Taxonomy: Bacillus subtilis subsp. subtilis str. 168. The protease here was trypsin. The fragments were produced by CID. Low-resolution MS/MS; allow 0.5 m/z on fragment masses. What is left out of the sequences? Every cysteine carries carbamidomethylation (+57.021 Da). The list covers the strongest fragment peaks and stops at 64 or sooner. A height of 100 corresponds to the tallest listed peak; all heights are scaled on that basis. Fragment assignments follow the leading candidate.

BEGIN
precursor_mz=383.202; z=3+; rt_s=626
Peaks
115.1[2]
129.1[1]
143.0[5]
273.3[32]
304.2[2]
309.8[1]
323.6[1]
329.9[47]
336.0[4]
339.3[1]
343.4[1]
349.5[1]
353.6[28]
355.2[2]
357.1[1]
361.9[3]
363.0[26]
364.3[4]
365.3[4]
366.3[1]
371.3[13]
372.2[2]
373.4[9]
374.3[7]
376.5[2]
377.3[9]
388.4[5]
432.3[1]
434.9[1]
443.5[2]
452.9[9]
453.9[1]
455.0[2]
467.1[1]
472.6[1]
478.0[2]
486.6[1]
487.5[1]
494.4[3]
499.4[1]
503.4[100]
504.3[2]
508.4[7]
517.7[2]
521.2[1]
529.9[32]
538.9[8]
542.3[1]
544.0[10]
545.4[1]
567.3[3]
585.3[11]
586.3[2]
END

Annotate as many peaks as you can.
b2: 143.0
y4(2+): 273.3
y8(3+): 336.0
precursor-H2O(3+): 377.3
y6(2+): 388.4
y7(2+): 452.9
y8-H2O(2+): 494.4
y8(2+): 503.4
y9-H2O(2+): 529.9
y9(2+): 538.9
b6-H2O: 585.3
b6-H2O 13C: 586.3

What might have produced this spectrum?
{"AATETELKER": 0.99}

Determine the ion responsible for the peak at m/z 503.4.
m/z 503.4 is assigned as y8(2+), that is, the last 8 residues (TETELKER), charge 2+.

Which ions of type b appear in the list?
b2.